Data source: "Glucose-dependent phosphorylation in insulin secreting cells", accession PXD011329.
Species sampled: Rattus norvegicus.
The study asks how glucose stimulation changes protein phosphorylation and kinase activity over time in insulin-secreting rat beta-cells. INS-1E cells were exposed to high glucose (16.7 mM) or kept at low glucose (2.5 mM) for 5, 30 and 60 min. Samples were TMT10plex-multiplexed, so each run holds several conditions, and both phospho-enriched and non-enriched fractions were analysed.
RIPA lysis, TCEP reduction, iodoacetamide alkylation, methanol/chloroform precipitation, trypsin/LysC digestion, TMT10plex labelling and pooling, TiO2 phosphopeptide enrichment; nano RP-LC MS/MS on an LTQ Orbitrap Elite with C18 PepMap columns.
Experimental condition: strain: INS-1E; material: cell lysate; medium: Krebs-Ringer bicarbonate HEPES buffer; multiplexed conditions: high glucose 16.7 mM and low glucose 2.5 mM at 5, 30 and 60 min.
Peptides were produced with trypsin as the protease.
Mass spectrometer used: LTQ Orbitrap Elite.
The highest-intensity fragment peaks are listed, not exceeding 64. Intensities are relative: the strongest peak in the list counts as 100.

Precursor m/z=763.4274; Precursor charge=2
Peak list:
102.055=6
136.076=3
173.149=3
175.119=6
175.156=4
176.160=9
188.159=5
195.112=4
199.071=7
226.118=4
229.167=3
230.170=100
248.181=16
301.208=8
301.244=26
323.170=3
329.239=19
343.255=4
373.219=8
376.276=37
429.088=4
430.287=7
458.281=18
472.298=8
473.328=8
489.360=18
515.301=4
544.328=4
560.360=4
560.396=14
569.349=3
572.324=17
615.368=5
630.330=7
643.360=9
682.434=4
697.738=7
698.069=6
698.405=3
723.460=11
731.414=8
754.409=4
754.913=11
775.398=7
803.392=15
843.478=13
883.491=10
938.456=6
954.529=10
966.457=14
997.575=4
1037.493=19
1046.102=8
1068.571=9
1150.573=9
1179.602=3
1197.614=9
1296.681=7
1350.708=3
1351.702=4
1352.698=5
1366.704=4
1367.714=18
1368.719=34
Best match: [TMT6plex]-VENAC[Carbamidomethyl]YALK[TMT6plex] (confidence 99%)
Mods: a TMT 6/10/11-plex tag on the N-terminus, carbamidomethylation on C5 and a TMT 6/10/11-plex tag on K9; Molecular formula: C62[13C]8H114N14[15N]2O19S; Calculated mass: 1524.8376 Da; Bond coverage: 8 of 8; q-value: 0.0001; From protein: Translin-associated protein X (Tsnax, Q9JHB5); Residues: 253-261; Organism: Rattus norvegicus; Measured neutral mass: 1524.840 Da
Peaks accounted for:
- imm. E, 102.055
- imm. Y, 136.076
- cleaved tag, 230.170
- a1, 301.244
- b1, 329.239
- y1, 376.276
- a2, 430.287
- b2, 458.281
- y2, 489.360
- a3, 544.328
- y3, 560.396
- b3, 572.324
- a4, 615.368
- b4, 643.360
- y4, 723.460
- precursor-17^2+, 754.913
- a5, 775.398
- b5, 803.392
- y5, 883.491
- a6, 938.456
- y6, 954.529
- b6, 966.457
- b7, 1037.493
- y7, 1068.571
- b8, 1150.573
- y8-18, 1179.602
- y8, 1197.614